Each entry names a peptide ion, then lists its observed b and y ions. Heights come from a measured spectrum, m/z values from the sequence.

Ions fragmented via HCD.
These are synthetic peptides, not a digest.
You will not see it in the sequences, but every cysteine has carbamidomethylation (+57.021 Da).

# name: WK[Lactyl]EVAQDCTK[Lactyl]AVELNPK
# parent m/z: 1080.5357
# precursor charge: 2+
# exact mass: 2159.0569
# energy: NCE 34
Peak	peak_mz	rel_int	label
1	147.113	205	y1
2	244.166	1000	y2
3	358.208	381	y3
4	387.203	908	b2
5	471.293	216	y4
6	516.245	720	b3
7	600.335	479	y5
8	615.314	128	b4
9	699.404	205	y6
10	770.441	233	y7

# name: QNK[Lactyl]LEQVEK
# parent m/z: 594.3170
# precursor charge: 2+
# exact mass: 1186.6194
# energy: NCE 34
Peak	peak_mz	rel_int	label
1	147.113	473	y1
2	243.109	172	b2
3	276.155	530	y2
4	375.224	383	y3
5	443.225	170	b3
6	473.266	132	y7++
7	503.282	380	y4
8	556.309	28	b4
9	632.325	1000	y5
10	685.352	52	b5
11	745.409	846	y6
12	813.410	39	b6
13	945.525	426	y7
14	1059.568	149	y8

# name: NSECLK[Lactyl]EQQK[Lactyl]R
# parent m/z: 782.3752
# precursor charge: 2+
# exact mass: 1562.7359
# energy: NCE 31
Peak	peak_mz	rel_int	label
1	175.119	372	y1
2	202.082	609	b2
3	331.125	219	b3
4	375.235	222	y2
5	480.759	61	y6++
6	491.155	4	b4
7	503.294	313	y3
8	631.352	475	y4
9	760.395	1000	y5
10	960.511	783	y6
11	1073.595	357	y7
12	1189.515	12	b9
13	1449.700	6	y10

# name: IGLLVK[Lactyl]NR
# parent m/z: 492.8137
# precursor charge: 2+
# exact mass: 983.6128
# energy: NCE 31
Peak	peak_mz	rel_int	label
1	171.113	294	b2
2	175.119	199	y1
3	284.197	519	b3
4	289.162	130	y2
5	294.677	31	y4++
6	351.219	84	y5++
7	397.281	60	b4
8	407.761	32	y6++
9	489.278	619	y3
10	496.349	15	b5
11	588.346	1000	y4
12	701.430	748	y5
13	814.515	183	y6
14	871.536	716	y7

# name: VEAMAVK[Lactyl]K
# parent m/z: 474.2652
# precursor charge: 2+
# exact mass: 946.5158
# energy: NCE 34
Peak	peak_mz	rel_int	label
1	147.113	1000	y1
2	229.118	468	b2
3	300.155	98	b3
4	347.229	797	y2
5	446.297	182	y3
6	502.233	320	b5
7	517.334	333	y4
8	648.375	212	y5
9	719.412	542	y6
10	848.455	162	y7

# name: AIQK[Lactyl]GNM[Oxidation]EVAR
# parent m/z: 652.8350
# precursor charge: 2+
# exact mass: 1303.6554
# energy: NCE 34
Peak	peak_mz	rel_int	label
1	175.119	316	y1
2	185.128	289	b2
3	246.156	241	y2
4	313.187	251	b3
5	345.224	128	y3
6	474.267	123	y4
7	496.745	70	y8++
8	513.303	92	b4
9	560.774	55	y9++
10	621.302	110	y5
11	735.345	124	y6
12	792.367	1000	y7
13	992.483	603	y8
14	1120.542	318	y9

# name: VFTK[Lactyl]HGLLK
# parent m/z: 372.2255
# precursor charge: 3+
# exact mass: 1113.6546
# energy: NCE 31
Peak	peak_mz	rel_int	label
1	147.113	760	y1
2	187.144	10	y3++
3	247.144	78	b2
4	260.197	207	y2
5	284.184	111	y5++
6	343.187	10	b5++
7	348.192	10	b3
8	371.698	147	b6++
9	373.281	590	y3
10	384.242	227	y6++
11	428.240	35	b7++
12	430.302	275	y4
13	434.766	858	y7++
14	484.782	17	b8++
15	508.300	1000	y8++
16	567.361	554	y5
17	742.388	3	b6
18	767.477	285	y6
19	855.472	23	b7
20	868.525	165	y7

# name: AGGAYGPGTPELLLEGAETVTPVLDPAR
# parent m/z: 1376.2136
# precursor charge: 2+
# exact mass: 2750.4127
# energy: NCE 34
Peak	peak_mz	rel_int	label
1	175.119	140	y1
2	186.087	43	b3
3	257.124	49	b4
4	343.209	1000	y3
5	420.188	31	b5
6	458.236	67	y4
7	477.209	45	b6
8	571.320	35	y5
9	631.283	15	b8
10	732.331	78	b9
11	767.441	196	y7
12	868.489	149	y8
13	958.427	15	b11
14	967.557	38	y9
15	1068.605	88	y10
16	1197.647	71	y11
17	1268.684	43	y12
18	1325.706	214	y13
19	1454.749	119	y14
20	1567.833	137	y15
21	1680.917	50	y16
22	1794.001	24	y17

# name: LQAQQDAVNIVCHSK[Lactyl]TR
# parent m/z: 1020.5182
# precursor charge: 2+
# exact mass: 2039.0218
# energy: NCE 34
Peak	peak_mz	rel_int	label
1	175.119	262	y1
2	242.150	1000	b2
3	313.187	429	b3
4	476.283	140	y3
5	563.315	523	y4
6	684.331	127	b6
7	700.374	448	y5

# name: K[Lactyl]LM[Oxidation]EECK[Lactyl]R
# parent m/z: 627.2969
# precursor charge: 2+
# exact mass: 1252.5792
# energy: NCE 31
Peak	peak_mz	rel_int	label
1	175.119	732	y1
2	314.207	1000	b2
3	375.235	388	y2
4	461.243	465	b3
5	590.285	104	b4
6	719.328	67	b5

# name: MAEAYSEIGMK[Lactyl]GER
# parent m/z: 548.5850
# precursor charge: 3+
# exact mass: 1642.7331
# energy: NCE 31
Peak	peak_mz	rel_int	label
1	175.119	1000	y1
2	181.095	57	y3++
3	203.085	54	b2
4	304.162	167	y2
5	332.127	59	b3
6	346.673	39	y5++
7	361.183	209	y3
8	403.165	44	b4
9	431.726	14	y7++
10	561.299	136	y4
11	566.228	16	b5
12	653.260	29	b6
13	670.797	7	b12++
14	692.340	60	y5
15	749.361	427	y6
16	782.303	22	b7
17	862.445	88	y7
18	1078.520	13	y9
19	1083.448	22	b10

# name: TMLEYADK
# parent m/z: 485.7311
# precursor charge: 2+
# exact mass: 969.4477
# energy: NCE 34
Peak	peak_mz	rel_int	label
1	147.113	316	y1
2	262.140	460	y2
3	313.145	16	y5++
4	496.240	691	y4
5	625.283	699	y5
6	738.367	1000	y6

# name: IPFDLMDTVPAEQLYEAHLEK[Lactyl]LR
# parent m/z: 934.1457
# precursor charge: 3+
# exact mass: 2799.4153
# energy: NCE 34
Peak	peak_mz	rel_int	label
1	175.119	749	y1
2	211.144	686	b2
3	288.203	140	y2
4	473.239	477	b4
5	488.319	108	y3
6	617.362	206	y4
7	730.446	285	y5
8	867.505	273	y6
9	884.965	742	y14++
10	934.499	1000	y15++
11	938.542	295	y7
12	1032.507	201	b9
13	1067.584	443	y8
14	1230.648	502	y9
15	1295.646	391	y21++
16	1343.732	224	y10
17	1600.833	248	y12
18	1768.923	353	y14